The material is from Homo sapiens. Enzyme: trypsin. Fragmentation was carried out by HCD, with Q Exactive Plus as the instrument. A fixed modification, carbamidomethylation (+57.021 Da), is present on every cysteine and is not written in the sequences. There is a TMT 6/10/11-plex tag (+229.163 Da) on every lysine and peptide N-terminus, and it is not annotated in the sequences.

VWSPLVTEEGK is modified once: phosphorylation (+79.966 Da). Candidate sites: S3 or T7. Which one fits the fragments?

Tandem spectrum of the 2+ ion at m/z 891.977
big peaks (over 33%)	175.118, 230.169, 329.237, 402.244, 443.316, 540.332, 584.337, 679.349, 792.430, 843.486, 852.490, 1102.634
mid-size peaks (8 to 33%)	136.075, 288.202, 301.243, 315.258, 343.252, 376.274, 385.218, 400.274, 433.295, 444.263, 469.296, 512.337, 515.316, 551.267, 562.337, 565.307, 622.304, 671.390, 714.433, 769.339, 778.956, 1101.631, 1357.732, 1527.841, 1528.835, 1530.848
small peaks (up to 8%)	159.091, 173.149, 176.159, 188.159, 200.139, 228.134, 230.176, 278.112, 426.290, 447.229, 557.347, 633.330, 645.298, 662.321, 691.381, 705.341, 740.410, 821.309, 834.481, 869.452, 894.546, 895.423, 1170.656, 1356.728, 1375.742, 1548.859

Site assignment: S3 (VWS[+79.9663]PLVTEEGK). y5 at 792.430 and y8 at 1101.631 will fit S3 but will not fit T7.

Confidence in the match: 99%
Marked peaks: 159.09: imm(W), 230.17: whole tag, 301.24: a1, 329.24: b1, 376.27: y1, 433.30: y2, 515.32: b2, 562.34: y3, 584.34: b3-H3PO4, 691.38: y4, 792.43: y5, 1101.63: y8, 1170.66: y9-H3PO4, 1356.73: y10-H3PO4